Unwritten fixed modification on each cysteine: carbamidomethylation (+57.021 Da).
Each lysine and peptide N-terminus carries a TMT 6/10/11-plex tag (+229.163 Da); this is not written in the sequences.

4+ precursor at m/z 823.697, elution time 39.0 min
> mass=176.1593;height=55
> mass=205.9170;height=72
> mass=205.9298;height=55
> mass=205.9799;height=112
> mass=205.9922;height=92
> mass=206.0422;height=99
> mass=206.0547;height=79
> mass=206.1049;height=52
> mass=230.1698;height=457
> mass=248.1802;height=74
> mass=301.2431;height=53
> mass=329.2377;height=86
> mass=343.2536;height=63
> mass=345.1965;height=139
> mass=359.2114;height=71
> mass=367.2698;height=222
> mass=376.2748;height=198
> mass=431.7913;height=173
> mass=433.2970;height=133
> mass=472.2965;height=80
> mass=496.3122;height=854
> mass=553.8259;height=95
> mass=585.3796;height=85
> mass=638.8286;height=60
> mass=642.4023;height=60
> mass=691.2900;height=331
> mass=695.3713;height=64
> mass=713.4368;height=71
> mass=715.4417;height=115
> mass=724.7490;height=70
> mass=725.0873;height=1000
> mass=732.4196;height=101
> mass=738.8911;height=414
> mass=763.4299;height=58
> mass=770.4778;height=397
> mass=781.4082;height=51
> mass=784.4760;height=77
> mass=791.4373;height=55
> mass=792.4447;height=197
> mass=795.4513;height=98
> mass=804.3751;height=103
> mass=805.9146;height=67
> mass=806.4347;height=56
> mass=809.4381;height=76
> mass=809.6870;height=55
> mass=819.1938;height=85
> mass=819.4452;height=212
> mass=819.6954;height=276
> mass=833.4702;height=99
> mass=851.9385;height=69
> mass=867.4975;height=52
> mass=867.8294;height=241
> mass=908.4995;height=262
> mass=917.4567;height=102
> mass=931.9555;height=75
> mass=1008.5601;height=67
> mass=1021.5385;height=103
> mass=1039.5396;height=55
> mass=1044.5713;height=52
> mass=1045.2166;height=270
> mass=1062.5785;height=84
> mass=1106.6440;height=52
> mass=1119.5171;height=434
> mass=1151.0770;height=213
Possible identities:
- DACDLISDKPECPLIDEEKK [0.99]
Modifications: only the fixed ones
Chemical formula: C131[13C]16H243N29[15N]4O46S2
Calculated mass: 3290.7550 Da
Bonds covered: 14 of 19
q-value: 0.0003
Protein: NADPH-dependent glutamate synthase (gltA, A0ABX6NG49)
Organism: Oceanidesulfovibrio marinus
Precursor neutral mass: 3290.759 Da
Assignments:
> mass=176.1593;height=55 unknown
> mass=205.9170;height=72 unknown
> mass=205.9298;height=55 unknown
> mass=205.9799;height=112 unknown
> mass=205.9922;height=92 unknown
> mass=206.0422;height=99 unknown
> mass=206.0547;height=79 unknown
> mass=206.1049;height=52 unknown
> mass=230.1698;height=457 whole tag
> mass=248.1802;height=74 unknown
> mass=301.2431;height=53 unknown
> mass=329.2377;height=86 unknown
> mass=343.2536;height=63 unknown
> mass=345.1965;height=139 b1
> mass=359.2114;height=71 unknown
> mass=367.2698;height=222 y2++
> mass=376.2748;height=198 y1
> mass=431.7913;height=173 y3++
> mass=433.2970;height=133 unknown
> mass=472.2965;height=80 unknown
> mass=496.3122;height=854 y4++
> mass=553.8259;height=95 y5++
> mass=585.3796;height=85 unknown
> mass=638.8286;height=60 unknown
> mass=642.4023;height=60 unknown
> mass=691.2900;height=331 b4
> mass=695.3713;height=64 unknown
> mass=713.4368;height=71 unknown
> mass=715.4417;height=115 y8++
> mass=724.7490;height=70 unknown
> mass=725.0873;height=1000 y12+++
> mass=732.4196;height=101 unknown
> mass=738.8911;height=414 b9++
> mass=763.4299;height=58 y13+++
> mass=770.4778;height=397 unknown
> mass=781.4082;height=51 unknown
> mass=784.4760;height=77 unknown
> mass=791.4373;height=55 unknown
> mass=792.4447;height=197 y14+++
> mass=795.4513;height=98 y9++
> mass=804.3751;height=103 b5
> mass=805.9146;height=67 unknown
> mass=806.4347;height=56 unknown
> mass=809.4381;height=76 unknown
> mass=809.6870;height=55 unknown
> mass=819.1938;height=85 prec-H2O++++
> mass=819.4452;height=212 prec-NH3++++
> mass=819.6954;height=276 prec-NH3++++ isotope
> mass=833.4702;height=99 unknown
> mass=851.9385;height=69 b11++
> mass=867.4975;height=52 unknown
> mass=867.8294;height=241 y16+++
> mass=908.4995;height=262 y11++
> mass=917.4567;height=102 b6
> mass=931.9555;height=75 b12++
> mass=1008.5601;height=67 unknown
> mass=1021.5385;height=103 unknown
> mass=1039.5396;height=55 unknown
> mass=1044.5713;height=52 unknown
> mass=1045.2166;height=270 unknown
> mass=1062.5785;height=84 unknown
> mass=1106.6440;height=52 y5
> mass=1119.5171;height=434 b8
> mass=1151.0770;height=213 b16++

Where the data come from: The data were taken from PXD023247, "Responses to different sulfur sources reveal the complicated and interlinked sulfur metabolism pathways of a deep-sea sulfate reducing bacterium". The sample under study is from Oceanidesulfovibrio marinus. Recorded for this sample: run type: fraction series; strain: CS1; material: cells. Protease for the digest: trypsin. Peptides were fragmented with HCD and the spectra were recorded on Q Exactive Plus.